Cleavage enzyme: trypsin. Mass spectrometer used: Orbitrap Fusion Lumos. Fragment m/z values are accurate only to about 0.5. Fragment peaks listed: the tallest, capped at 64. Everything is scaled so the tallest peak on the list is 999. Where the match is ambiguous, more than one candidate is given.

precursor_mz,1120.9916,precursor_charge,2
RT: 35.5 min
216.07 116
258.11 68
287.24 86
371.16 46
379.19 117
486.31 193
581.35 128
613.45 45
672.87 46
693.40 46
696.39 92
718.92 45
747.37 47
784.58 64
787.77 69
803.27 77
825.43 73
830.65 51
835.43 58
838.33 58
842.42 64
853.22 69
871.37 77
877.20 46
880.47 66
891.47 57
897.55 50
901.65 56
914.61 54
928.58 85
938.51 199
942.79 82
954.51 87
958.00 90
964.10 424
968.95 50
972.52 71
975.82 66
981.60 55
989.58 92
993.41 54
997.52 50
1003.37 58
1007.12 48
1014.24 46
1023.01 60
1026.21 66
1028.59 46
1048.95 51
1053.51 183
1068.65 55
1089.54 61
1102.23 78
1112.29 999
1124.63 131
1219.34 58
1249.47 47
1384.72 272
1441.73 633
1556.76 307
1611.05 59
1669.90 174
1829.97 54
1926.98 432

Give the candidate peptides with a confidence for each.
- SAGVPC[Carbamidomethyl]LDGPYADIEDSDGFR: secure, 99%

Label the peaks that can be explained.
379.19: y3; 581.35: y5; 696.39: y6; 825.43: y7; 938.51: y8; 1053.51: y9; 1124.63: y10; 1384.72: y12; 1441.73: y13; 1556.76: y14; 1669.90: y15; 835.43: y15^2; 1829.97: y16; 1926.98: y17; 964.10: y17^2; 216.07: b3; 954.51: b10; 1068.65: y20-H2O^2; 287.24: a4; 1089.54: a11; 1112.29: p-H2O^2